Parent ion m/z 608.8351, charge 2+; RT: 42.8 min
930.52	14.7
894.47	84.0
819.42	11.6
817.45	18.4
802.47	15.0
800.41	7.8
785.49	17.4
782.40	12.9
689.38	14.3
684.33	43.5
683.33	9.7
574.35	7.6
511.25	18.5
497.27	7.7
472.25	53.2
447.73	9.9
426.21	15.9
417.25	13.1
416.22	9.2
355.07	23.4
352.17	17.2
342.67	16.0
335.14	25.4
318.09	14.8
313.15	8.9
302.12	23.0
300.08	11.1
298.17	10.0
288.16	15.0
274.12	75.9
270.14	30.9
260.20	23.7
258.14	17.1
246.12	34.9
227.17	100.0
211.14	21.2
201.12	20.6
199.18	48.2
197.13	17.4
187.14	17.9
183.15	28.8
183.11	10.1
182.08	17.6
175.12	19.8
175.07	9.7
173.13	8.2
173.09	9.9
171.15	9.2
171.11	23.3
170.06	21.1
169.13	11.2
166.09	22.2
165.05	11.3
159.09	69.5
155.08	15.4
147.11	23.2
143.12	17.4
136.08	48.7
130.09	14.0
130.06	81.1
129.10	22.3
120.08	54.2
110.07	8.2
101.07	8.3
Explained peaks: 147.11 (y1 +K); 260.20 (y2 +L); 802.47 (y7); 155.08 (b2 +PG); 302.12 (b3 +M[+15.9949]); 129.10 (y1-H2O); 130.09 (y1-NH3); 274.12 (a3)
Ranked matches:
- PGM[+15.9949]ISINLDLK (confidence 65%)
- other (confidence 35%)
Neutral mass: 1215.656 Da

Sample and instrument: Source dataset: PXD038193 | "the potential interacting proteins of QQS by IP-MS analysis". This one is from Arabidopsis thaliana. Sample conditions: material: anthers; time: flower stage 12-15; genotype: QQS overexpression (35S:QQS-Flag); extract: anti-FLAG immunoprecipitation. The digest was prepared with trypsin. Setup: LTQ, HCD.